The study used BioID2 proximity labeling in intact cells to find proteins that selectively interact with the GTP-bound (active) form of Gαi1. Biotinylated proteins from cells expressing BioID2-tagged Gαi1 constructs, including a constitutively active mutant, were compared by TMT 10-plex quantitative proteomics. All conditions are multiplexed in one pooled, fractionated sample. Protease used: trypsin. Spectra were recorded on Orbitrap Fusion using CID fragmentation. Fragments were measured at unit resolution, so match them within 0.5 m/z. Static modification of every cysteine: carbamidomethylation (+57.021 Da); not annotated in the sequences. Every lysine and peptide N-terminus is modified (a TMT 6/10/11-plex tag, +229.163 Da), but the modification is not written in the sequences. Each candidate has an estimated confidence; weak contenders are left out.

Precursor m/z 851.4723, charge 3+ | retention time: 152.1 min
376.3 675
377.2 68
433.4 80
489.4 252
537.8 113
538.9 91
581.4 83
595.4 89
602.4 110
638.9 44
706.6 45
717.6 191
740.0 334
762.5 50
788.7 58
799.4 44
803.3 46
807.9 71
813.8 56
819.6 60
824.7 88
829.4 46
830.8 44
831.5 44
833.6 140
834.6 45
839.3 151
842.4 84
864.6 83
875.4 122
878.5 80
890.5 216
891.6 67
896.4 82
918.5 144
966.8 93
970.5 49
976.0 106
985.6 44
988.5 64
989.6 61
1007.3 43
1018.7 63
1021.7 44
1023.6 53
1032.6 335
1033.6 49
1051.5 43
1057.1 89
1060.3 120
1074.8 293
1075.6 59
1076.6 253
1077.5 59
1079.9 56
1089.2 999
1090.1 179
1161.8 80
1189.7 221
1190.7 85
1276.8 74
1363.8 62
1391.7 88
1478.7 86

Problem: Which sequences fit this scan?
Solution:
1) IM[Oxidation]ESLAWLSDSPLFDLIK, 0.99

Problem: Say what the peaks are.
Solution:
b17²⁺: 1089.2
y1: 376.3
b11²⁺: 740.0
y7: 1074.8
b7: 1076.6
y2: 489.4
b8: 1189.7
b6: 890.5
y4: 717.6
b14²⁺: 918.5
y7²⁺: 537.8
y3: 602.4
b15²⁺: 976.0
b8²⁺: 595.4
b10: 1391.7
b11: 1478.7
b8 isotope: 1190.7
y5: 864.6
y8²⁺: 581.4
y8: 1161.8
y1 isotope: 377.2
b6 isotope: 891.6
y10: 1363.8
b5: 819.6
b7 isotope: 1077.5
y7 isotope: 1075.6
b12²⁺: 788.7

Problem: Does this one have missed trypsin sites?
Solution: Zero.

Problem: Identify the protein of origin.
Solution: Retinoblastoma-associated protein (RB1, P06400), residues 557 to 574.